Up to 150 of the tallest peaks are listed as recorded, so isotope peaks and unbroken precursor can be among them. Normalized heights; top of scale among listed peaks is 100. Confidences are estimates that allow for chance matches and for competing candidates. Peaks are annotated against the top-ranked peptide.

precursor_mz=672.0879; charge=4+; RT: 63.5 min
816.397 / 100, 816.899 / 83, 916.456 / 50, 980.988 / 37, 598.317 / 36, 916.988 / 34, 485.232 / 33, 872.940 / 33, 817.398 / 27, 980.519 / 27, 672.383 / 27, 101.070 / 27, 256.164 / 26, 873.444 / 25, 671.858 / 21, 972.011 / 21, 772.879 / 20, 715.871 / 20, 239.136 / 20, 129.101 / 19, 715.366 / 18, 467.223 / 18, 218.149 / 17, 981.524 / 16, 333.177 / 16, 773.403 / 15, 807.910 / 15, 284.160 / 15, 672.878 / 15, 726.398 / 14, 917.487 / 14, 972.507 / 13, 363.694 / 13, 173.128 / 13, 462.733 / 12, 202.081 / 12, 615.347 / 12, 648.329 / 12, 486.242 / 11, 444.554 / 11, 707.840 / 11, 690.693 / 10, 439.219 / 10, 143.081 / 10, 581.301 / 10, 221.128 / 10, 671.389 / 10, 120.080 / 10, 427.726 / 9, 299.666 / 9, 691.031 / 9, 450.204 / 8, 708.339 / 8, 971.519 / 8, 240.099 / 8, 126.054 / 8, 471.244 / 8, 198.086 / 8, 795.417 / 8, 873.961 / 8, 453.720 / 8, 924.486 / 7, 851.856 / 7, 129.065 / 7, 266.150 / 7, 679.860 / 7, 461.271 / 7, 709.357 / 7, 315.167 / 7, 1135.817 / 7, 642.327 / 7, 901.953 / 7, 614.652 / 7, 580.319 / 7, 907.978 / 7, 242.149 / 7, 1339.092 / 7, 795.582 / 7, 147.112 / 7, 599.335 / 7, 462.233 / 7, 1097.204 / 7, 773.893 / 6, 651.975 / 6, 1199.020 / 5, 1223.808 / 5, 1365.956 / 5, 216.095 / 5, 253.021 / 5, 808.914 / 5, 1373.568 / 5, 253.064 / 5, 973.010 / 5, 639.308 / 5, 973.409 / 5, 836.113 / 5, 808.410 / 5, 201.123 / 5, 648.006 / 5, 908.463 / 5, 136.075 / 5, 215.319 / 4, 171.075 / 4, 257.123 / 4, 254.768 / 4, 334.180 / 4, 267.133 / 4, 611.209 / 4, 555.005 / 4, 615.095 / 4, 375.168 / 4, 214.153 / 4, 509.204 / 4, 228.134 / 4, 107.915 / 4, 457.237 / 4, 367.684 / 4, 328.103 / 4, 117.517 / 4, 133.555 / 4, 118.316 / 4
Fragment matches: 101.070 (imm(Q)), 129.101 (y(1)-H2O), 143.081 (a(1)), 147.112 (y(1)), 171.075 (b(1)), 201.123 (y(2)-NH3), 218.149 (y(2)), 256.164 (a(2)), 266.150 (b(2)-H2O), 267.133 (b(2)-NH3), 284.160 (b(2)), 315.167 (y(3)-H2O), 333.177 (y(3)), 334.180 (y(3) isotope), 457.237 (a(4)), 461.271 (y(4)), 467.223 (b(4)-H2O), 485.232 (b(4)), 598.317 (b(5)), 715.366 (y(13)^2+), 715.871 (y(13)^2+ isotope), 772.879 (y(14)^2+), 816.397 (y(15)^2+), 816.899 (y(15)^2+ isotope), 817.398 (y(15)^2+ 2nd isotope), 872.940 (y(16)^2+), 873.444 (y(16)^2+ isotope), 916.456 (y(17)^2+)
Call: (ac)-QISNLQQSISDAEQRGENALKDAK, confident, 99%
Theoretical neutral mass: 2684.3366 Da
Precursor error: -5.2 ppm
Source protein: Keratin, type II cytoskeletal 1 (KRT1, P04264)
Position in protein: 418-441
Organism: Homo sapiens
Order taken from the database: S3-N4, A12-L20

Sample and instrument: This one is from Homo sapiens. Proteolytic enzyme: trypsin. Fragmented using HCD.